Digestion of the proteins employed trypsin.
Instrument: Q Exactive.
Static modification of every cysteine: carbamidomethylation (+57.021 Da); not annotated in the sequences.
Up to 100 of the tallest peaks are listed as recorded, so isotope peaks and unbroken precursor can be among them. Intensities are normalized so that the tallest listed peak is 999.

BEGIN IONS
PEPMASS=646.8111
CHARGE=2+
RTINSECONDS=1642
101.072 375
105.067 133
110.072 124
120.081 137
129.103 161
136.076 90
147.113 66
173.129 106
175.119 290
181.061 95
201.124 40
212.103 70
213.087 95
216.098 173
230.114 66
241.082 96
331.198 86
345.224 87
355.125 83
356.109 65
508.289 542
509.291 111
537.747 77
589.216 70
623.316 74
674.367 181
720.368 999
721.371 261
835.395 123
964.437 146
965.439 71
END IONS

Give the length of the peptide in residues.
The peptide is 11 residues long.

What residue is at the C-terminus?
Arginine (R)

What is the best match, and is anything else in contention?
LSQEDPDYGLR
ID confidence: 99%

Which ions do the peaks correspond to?
720.368  y6
508.289  y4
101.072  imm. Q
175.119  y1
721.371  y6 13C
216.098  internal SQ
964.437  y8
835.395  y7
509.291  y4 13C
173.129  a2
213.087  internal DP
136.076  imm. Y
345.224  y3
537.747  y9-H2O++
623.316  y5
965.439  y8 13C
201.124  b2

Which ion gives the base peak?
m/z 720.368 is y6: the last 6 residues (PDYGLR), charge 1+.

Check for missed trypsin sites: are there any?
The peptide contains none.

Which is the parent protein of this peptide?
Catalase (CAT, F7D854), residues 289 to 299.